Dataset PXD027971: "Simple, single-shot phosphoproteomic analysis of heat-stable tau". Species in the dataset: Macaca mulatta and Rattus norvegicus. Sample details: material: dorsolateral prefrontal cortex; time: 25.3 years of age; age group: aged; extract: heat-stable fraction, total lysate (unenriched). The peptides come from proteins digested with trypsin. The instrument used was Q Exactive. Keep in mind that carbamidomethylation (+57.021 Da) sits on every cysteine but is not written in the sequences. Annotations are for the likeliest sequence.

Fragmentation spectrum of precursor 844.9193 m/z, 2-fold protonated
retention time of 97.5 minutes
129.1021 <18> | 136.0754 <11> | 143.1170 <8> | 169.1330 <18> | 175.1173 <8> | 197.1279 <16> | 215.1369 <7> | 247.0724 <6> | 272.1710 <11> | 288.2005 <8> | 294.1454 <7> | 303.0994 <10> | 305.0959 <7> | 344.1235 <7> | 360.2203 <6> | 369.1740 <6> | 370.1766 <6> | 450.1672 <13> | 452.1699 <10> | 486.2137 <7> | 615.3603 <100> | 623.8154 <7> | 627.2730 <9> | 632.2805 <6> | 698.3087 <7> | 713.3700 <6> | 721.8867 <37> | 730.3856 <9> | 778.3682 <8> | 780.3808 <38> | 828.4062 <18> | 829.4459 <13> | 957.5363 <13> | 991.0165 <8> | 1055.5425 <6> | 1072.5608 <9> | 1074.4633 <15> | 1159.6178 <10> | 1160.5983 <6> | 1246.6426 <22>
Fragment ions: y1 (175.1173), y2 (272.1710), y5 (615.3603), y6 (730.3856), y7 (829.4459), y8 (957.5363), y9 (1072.5608), y10 (1159.6178), y11 (1246.6426), y11^2 (623.8154), y13^2 (721.8867), b2 (247.0724), b3 (344.1235), b10 (1074.4633), y6-NH3 (713.3700), y9-NH3 (1055.5425), b12-NH3^2 (627.2730), internal PV-CO (169.1330), internal PV (197.1279), internal PVSSD (486.2137)
Peptide call: MDPVSSDKVDPVFPR
Assignment confidence: very high, 99%
Monoisotopic mass: 1687.8240 Da | Mass error: +0.1 ppm | Share of listed intensity explained: 61% | Backbone bonds with an ion: 11 of 14 | Taxon: Macaca mulatta | Order not fixed by the main ion series: M1-D2, P11-F13